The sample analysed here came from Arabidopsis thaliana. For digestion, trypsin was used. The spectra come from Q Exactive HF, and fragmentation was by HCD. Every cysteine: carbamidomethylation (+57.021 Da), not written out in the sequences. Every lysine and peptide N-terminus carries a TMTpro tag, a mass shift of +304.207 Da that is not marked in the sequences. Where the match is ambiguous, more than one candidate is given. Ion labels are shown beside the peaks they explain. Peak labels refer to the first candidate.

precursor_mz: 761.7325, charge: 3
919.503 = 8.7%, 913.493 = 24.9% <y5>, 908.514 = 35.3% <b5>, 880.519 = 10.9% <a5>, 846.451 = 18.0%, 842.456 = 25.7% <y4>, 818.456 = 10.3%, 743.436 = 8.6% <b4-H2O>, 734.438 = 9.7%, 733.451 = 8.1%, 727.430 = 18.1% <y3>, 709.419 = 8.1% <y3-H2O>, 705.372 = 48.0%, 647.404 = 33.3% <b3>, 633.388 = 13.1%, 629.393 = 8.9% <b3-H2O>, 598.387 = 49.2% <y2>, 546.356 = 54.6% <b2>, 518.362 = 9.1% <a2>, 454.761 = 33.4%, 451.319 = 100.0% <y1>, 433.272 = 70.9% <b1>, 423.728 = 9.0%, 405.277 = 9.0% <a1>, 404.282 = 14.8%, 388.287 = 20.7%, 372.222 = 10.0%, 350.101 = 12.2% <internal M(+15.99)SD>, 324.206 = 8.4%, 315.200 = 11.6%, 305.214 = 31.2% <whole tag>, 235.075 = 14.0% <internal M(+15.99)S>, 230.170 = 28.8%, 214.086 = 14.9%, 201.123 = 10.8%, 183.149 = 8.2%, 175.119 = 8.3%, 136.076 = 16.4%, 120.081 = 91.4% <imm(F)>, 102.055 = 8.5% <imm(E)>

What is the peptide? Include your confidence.
QITNFM(+15.99)SDIADEFK 99%